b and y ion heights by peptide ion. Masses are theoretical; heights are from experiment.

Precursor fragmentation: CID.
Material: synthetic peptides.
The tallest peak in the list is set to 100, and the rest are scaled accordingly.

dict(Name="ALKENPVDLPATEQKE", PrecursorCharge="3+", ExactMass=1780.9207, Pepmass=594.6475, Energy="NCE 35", productMz=[185.128, 202.611, 267.132, 276.155, 313.223, 317.656, 327.184, 353.174, 376.719, 401.701, 404.214, 434.232, 442.266, 458.243, 490.774, 515.756, 533.257, 539.301, 556.309, 565.290, 574.819, 613.817, 625.343, 634.304, 653.362, 670.838, 689.864, 705.341, 735.360, 752.430, 753.894, 799.407, 802.394, 817.941, 867.457, 915.478, 980.541, 1030.505, 1129.573, 1148.631, 1226.626, 1249.679, 1378.721], I=[1, 1, 1, 11, 3, 4, 18, 1, 23, 80, 7, 32, 2, 18, 65, 5, 8, 12, 14, 2, 20, 1, 8, 15, 2, 1, 7, 8, 1, 7, 38, 6, 100, 40, 27, 6, 31, 30, 1, 1, 1, 1, 1], annotation=["b2", "y3²⁺", "y4²⁺", "y2", "b3", "y5²⁺", "b6²⁺", "y6²⁺", "b7²⁺", "y7²⁺", "y3", "b8²⁺", "b4", "y8²⁺", "b9²⁺", "y9²⁺", "y4", "b10²⁺", "b5", "y10²⁺", "b11²⁺", "y11²⁺", "b12²⁺", "y5", "b6", "y12²⁺", "b13²⁺", "y6", "y13²⁺", "b7", "b14²⁺", "y14²⁺", "y7", "b15²⁺", "b8", "y8", "b9", "y9", "y10", "b11", "y11", "b12", "b13"])

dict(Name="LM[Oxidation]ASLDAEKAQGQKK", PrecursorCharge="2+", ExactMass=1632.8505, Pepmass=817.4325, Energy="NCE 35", productMz=[261.127, 275.208, 332.164, 394.243, 403.266, 419.196, 460.288, 494.283, 532.280, 551.796, 588.346, 608.338, 616.303, 647.307, 651.854, 659.383, 680.332, 687.373, 718.344, 744.380, 760.891, 787.478, 847.387, 916.521, 975.482, 987.558, 1046.519, 1102.585, 1174.577, 1215.669, 1231.599, 1302.701, 1359.657, 1373.738, 1487.752, 1520.774], I=[7, 6, 8, 1, 2, 4, 22, 5, 5, 3, 13, 4, 1, 27, 24, 45, 9, 50, 6, 32, 17, 87, 11, 26, 8, 100, 17, 61, 27, 19, 5, 18, 17, 22, 5, 1], annotation=["b2", "y2", "b3", "y7²⁺", "y3", "b4", "y4", "y9²⁺", "b5", "y10²⁺", "y5", "y11²⁺", "b12²⁺", "b6", "y12²⁺", "y6", "b13²⁺", "y13²⁺", "b7", "b14²⁺", "y14²⁺", "y7", "b8", "y8", "b9", "y9", "b10", "y10", "b11", "y11", "b12", "y12", "b13", "y13", "b14", "y14"])

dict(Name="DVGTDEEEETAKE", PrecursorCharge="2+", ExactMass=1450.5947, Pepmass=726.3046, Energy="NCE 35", productMz=[215.103, 272.124, 276.155, 347.193, 373.172, 448.240, 482.709, 488.199, 540.222, 577.283, 590.746, 617.241, 619.257, 652.778, 668.791, 706.325, 746.284, 835.368, 875.326, 964.411, 1004.369, 1079.438, 1105.417, 1176.454, 1180.485, 1237.507, 1304.549], I=[7, 5, 27, 17, 13, 35, 1, 9, 2, 29, 4, 12, 87, 21, 6, 22, 11, 29, 19, 33, 33, 53, 21, 85, 15, 100, 8], annotation=["b2", "b3", "y2", "y3", "b4", "y4", "y8²⁺", "b5", "y9²⁺", "y5", "y10²⁺", "b6", "y11²⁺", "b12²⁺", "y12²⁺", "y6", "b7", "y7", "b8", "y8", "b9", "y9", "b10", "b11", "y10", "y11", "b12"])

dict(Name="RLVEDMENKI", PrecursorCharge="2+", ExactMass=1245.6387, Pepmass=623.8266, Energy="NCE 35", productMz=[260.197, 270.192, 307.169, 369.261, 372.689, 374.240, 375.179, 437.210, 494.232, 498.303, 503.282, 545.776, 558.279, 613.330, 634.323, 744.371, 749.350, 873.413, 878.392, 977.461, 987.456, 1090.545, 1115.551], I=[9, 4, 1, 14, 1, 15, 6, 2, 4, 23, 6, 3, 19, 52, 25, 42, 9, 100, 1, 1, 57, 1, 8], annotation=["y2", "b2", "b5²⁺", "b3", "b6²⁺", "y3", "y6²⁺", "b7²⁺", "b8²⁺", "b4", "y4", "y9²⁺", "b9²⁺", "b5", "y5", "b6", "y6", "b7", "y7", "y8", "b8", "y9", "b9"])

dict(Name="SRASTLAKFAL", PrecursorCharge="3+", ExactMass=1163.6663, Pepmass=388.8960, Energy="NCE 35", productMz=[132.102, 158.092, 203.139, 244.140, 252.132, 275.173, 308.674, 315.178, 331.715, 344.193, 350.207, 382.239, 402.210, 408.240, 461.274, 478.302, 481.775, 503.257, 517.293, 539.324, 549.340, 616.341, 662.424, 687.378, 815.473], I=[7, 1, 1, 1, 4, 14, 71, 1, 24, 11, 2, 4, 3, 2, 1, 17, 4, 23, 96, 1, 100, 9, 6, 3, 1], annotation=["y1", "b3²⁺", "y2", "b2", "b5²⁺", "y5²⁺", "b6²⁺", "b3", "y6²⁺", "b7²⁺", "y3", "y7²⁺", "b4", "b8²⁺", "y9²⁺", "y4", "b9²⁺", "b5", "b10²⁺", "y10²⁺", "y5", "b6", "y6", "b7", "b8"])

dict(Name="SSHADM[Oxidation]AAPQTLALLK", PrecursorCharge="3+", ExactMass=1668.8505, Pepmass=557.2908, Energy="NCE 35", productMz=[192.087, 260.197, 323.118, 329.729, 358.637, 373.281, 383.167, 394.156, 442.284, 442.682, 444.318, 477.803, 498.194, 506.711, 513.321, 557.235, 557.402, 586.839, 613.777, 644.352, 645.230, 649.296, 658.450, 705.838, 716.267, 748.401, 762.380, 786.508, 787.304, 883.561, 884.357, 954.598, 1012.415, 1025.635, 1113.463], I=[1, 1, 1, 1, 9, 1, 1, 49, 100, 100, 2, 3, 1, 2, 1, 1, 1, 1, 1, 1, 1, 2, 4, 2, 8, 1, 7, 3, 39, 64, 31, 1, 1, 1, 1], annotation=["b4²⁺", "y2", "b6²⁺", "y6²⁺", "b7²⁺", "y3", "b4", "b8²⁺", "y8²⁺", "b9²⁺", "y4", "y9²⁺", "b5", "b10²⁺", "y10²⁺", "b11²⁺", "y5", "y11²⁺", "b12²⁺", "y12²⁺", "b6", "b13²⁺", "y6", "b14²⁺", "b7", "y14²⁺", "b15²⁺", "y7", "b8", "y8", "b9", "y9", "b10", "y10", "b11"])

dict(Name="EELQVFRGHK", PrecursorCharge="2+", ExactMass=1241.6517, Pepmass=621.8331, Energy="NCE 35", productMz=[259.092, 284.172, 341.193, 372.177, 372.219, 436.248, 480.251, 492.791, 497.294, 500.235, 548.780, 557.312, 599.304, 644.363, 743.431, 746.372, 871.490, 902.473, 959.495, 984.574, 1096.553, 1113.616], I=[14, 3, 11, 8, 8, 10, 1, 85, 21, 10, 67, 100, 18, 47, 48, 3, 28, 22, 14, 12, 65, 2], annotation=["b2", "y2", "y3", "b3", "y6²⁺", "y7²⁺", "b8²⁺", "y8²⁺", "y4", "b4", "b9²⁺", "y9²⁺", "b5", "y5", "y6", "b6", "y7", "b7", "b8", "y8", "b9", "y9"])

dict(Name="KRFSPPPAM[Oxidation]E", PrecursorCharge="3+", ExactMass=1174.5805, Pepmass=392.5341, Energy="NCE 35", productMz=[143.105, 148.060, 260.156, 285.203, 295.096, 308.682, 357.208, 405.735, 432.272, 441.253, 463.186, 514.771, 519.304, 524.250, 560.238, 616.357, 657.291, 713.409, 810.462, 881.499, 891.392], I=[1, 23, 1, 1, 7, 1, 6, 2, 3, 53, 2, 100, 1, 7, 1, 1, 8, 1, 1, 1, 1], annotation=["b2²⁺", "y1", "b4²⁺", "b2", "y2", "b5²⁺", "b6²⁺", "b7²⁺", "b3", "b8²⁺", "y4", "b9²⁺", "b4", "y9²⁺", "y5", "b5", "y6", "b6", "b7", "b8", "y8"])

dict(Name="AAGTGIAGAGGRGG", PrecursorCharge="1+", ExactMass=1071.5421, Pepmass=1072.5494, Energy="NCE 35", productMz=[346.183, 358.172, 403.205, 471.256, 474.242, 531.263, 542.293, 599.315, 602.300, 670.352, 715.385, 727.373, 772.406, 784.395, 873.454, 930.475, 940.496, 997.517, 1001.512], I=[1, 1, 4, 3, 5, 13, 4, 2, 12, 5, 6, 2, 22, 4, 8, 22, 100, 19, 7], annotation=["y4", "b5", "y5", "b6", "y6", "y7", "b7", "b8", "y8", "b9", "y9", "b10", "y10", "b11", "y11", "y12", "b12", "b13", "y13"])

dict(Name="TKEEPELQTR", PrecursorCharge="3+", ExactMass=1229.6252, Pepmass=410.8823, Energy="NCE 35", productMz=[175.119, 180.100, 202.616, 230.150, 244.621, 259.158, 276.167, 293.148, 357.669, 359.193, 372.206, 404.225, 414.211, 436.727, 478.240, 488.235, 501.249, 517.309, 528.764, 565.296, 585.288, 646.352, 714.330, 743.405, 827.415], I=[3, 1, 5, 9, 1, 44, 27, 16, 100, 5, 48, 79, 4, 1, 20, 28, 7, 64, 5, 3, 2, 5, 29, 1, 4], annotation=["y1", "b3²⁺", "y3²⁺", "b2", "b4²⁺", "y4²⁺", "y2", "b5²⁺", "b6²⁺", "b3", "y6²⁺", "y3", "b7²⁺", "y7²⁺", "b8²⁺", "b4", "y8²⁺", "y4", "b9²⁺", "y9²⁺", "b5", "y5", "b6", "y6", "b7"])

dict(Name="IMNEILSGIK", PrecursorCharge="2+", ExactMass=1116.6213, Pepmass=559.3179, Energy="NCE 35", productMz=[245.132, 260.197, 317.218, 359.175, 380.234, 404.250, 437.256, 488.217, 502.776, 517.334, 601.301, 630.419, 714.385, 759.461, 801.417, 858.439, 873.504, 971.523, 1004.544], I=[20, 8, 6, 5, 1, 19, 2, 8, 19, 17, 6, 16, 9, 15, 4, 5, 100, 21, 12], annotation=["b2", "y2", "y3", "b3", "y7²⁺", "y4", "y8²⁺", "b4", "y9²⁺", "y5", "b5", "y6", "b6", "y7", "b7", "b8", "y8", "b9", "y9"])

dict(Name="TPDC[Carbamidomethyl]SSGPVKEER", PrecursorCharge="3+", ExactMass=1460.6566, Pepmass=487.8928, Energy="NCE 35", productMz=[175.119, 199.108, 217.106, 281.153, 304.162, 314.135, 379.214, 407.725, 433.204, 451.241, 474.165, 494.757, 515.237, 561.197, 561.299, 574.772, 632.285, 644.280, 648.229, 660.367, 680.812, 705.251, 757.420, 802.304, 814.442, 901.372, 901.474, 988.506, 1148.536], I=[8, 11, 1, 3, 31, 7, 11, 9, 14, 14, 11, 15, 2, 12, 12, 85, 100, 5, 1, 3, 81, 4, 2, 1, 2, 6, 6, 1, 1], annotation=["y1", "b2", "y3²⁺", "y4²⁺", "y2", "b3", "y6²⁺", "y7²⁺", "y3", "y8²⁺", "b4", "y9²⁺", "b10²⁺", "b5", "y4", "y10²⁺", "y11²⁺", "b12²⁺", "b6", "y5", "y12²⁺", "b7", "y6", "b8", "y7", "b9", "y8", "y9", "y10"])